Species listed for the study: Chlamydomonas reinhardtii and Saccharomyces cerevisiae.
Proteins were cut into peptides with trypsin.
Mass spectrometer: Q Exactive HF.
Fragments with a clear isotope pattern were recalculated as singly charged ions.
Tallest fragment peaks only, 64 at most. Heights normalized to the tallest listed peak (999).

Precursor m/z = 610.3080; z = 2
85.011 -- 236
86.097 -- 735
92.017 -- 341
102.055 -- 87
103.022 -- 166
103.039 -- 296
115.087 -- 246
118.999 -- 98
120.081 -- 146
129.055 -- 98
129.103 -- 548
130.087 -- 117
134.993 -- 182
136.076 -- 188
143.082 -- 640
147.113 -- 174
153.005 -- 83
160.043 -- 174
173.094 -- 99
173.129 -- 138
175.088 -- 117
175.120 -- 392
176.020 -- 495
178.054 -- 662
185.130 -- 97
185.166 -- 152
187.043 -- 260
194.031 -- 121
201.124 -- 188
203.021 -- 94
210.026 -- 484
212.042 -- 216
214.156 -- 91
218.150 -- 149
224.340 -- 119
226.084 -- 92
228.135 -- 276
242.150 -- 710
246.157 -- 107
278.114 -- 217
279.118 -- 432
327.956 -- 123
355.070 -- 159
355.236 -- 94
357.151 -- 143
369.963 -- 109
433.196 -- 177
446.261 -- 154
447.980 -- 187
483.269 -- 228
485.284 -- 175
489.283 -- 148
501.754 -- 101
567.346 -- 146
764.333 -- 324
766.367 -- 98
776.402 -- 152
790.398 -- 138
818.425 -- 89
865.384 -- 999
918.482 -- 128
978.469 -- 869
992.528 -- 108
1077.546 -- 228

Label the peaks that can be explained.
y7 (865.384); y8 (978.469); L/I immonium (86.097); b2 (242.150); b1 (143.082); y1 (175.120); y6 (764.333); a1 (115.087); y9 (1077.546); y7^2+ (433.196); y4 (489.283); b3 (355.236); a2 (214.156); E immonium (102.055)

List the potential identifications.
(carb)-VVITC(cam)DEGKR, probability 0.85 or none of these, probability 0.15